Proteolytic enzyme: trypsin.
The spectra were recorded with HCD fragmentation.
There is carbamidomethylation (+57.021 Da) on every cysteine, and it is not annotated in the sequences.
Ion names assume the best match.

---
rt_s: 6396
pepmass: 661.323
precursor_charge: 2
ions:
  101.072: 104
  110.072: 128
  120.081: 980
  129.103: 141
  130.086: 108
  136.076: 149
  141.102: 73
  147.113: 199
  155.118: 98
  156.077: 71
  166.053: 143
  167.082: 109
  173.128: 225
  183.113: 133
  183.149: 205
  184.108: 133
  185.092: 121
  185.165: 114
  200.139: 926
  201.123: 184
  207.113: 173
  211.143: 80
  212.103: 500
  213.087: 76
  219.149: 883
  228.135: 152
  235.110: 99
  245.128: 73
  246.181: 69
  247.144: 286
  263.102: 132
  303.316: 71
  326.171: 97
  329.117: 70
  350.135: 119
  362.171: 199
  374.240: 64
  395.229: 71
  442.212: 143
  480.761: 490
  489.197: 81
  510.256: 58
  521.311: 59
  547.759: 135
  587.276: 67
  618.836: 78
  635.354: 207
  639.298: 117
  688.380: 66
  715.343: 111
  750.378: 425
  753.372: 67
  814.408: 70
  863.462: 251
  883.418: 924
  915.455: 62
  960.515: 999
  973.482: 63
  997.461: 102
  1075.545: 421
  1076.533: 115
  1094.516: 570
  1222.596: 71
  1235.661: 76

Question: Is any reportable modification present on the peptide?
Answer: None.

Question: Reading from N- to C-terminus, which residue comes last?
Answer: That is lysine (K).

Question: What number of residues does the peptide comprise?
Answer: 11 residues long.

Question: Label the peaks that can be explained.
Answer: 120.081 imm. F; 129.103 y1-H2O; 130.086 y1-NH3; 147.113 y1; 200.139 a2; 228.135 b2; 395.229 y3; 442.212 y7²⁺; 489.197 internal PFED; 510.256 y4; 547.759 y9²⁺; 639.298 y5; 883.418 y7; 997.461 y8; 1094.516 y9

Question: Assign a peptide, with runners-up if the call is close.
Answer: NIPNPFEDFTK
Est. probability: 99%

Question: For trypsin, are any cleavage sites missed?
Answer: It has none.

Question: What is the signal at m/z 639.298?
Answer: Identity of m/z 639.298: y5 - the last 5 residues (EDFTK), charge 1+.

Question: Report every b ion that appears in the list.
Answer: b2.

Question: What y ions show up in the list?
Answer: y1, y3, y4, y5, y7, y8 and y9.